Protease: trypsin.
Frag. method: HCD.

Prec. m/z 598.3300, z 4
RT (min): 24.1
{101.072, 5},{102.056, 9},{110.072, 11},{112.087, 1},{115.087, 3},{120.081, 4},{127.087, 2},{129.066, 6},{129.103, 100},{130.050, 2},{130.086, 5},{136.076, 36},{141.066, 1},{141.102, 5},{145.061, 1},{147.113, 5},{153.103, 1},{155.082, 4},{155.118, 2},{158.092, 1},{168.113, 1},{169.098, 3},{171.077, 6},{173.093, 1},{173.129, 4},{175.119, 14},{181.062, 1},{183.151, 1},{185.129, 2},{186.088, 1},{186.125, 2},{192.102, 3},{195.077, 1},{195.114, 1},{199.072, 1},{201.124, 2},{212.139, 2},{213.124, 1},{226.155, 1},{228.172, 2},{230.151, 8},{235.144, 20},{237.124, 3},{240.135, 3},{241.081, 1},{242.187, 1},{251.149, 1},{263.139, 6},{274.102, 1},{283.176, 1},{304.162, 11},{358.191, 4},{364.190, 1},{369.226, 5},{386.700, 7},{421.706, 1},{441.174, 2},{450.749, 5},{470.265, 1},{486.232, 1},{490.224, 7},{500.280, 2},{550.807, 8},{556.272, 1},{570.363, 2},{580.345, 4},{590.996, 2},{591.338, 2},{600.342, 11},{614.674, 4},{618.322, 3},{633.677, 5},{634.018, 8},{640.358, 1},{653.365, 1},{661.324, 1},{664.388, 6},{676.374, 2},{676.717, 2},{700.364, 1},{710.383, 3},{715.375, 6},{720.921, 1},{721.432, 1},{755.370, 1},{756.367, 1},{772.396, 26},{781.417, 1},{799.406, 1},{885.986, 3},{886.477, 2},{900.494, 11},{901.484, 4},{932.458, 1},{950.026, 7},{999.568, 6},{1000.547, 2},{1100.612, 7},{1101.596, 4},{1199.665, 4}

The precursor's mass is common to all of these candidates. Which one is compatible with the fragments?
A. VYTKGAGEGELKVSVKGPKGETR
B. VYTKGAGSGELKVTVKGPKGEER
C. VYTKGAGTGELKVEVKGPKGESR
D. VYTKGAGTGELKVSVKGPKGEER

The answer is B. Matched b and y ions by option: 10 for A, 27 for B, 11 for C and 21 for D.

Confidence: secure, 99%
Matched peaks: 136.08 imm(Y); 772.40 y7; 235.14 a2; 175.12 y1; 900.49 y8; 304.16 y2; 600.34 y11++; 102.06 imm(E); 550.81 y10++; 230.15 int. TK; 950.03 y19++; 490.22 y4; 1100.61 y10; 386.70 y7++; 715.38 y6; 664.39 y12++; 999.57 y9; 129.07 int. GA; 263.14 b2; 450.75 y8++; 101.07 int. GA-CO; 633.68 y19+++; 155.08 int. GP; 1199.67 y11; 358.19 y6++; 614.67 y18+++; 173.13 int. VT-CO; 885.99 y17++; 618.32 y5; 591.00 y17+++; 201.12 int. VT; 676.37 y20+++; 127.09 int. GP-CO; 186.13 int. KG; 212.14 int. TK-H2O; 591.34 y11-H2O++; 228.17 int. KV; 500.28 y9++; 145.06 int. GS; 720.92 y13++; 283.18 int. KGP; 226.16 int. PK; 186.09 int. GAG; 274.10 int. SGE; 242.19 int. LK; 755.37 y7-NH3; 653.37 b20+++; 158.09 y1-NH3; 364.19 b3; 112.09 imm(R-NH3); 932.46 b10-H2O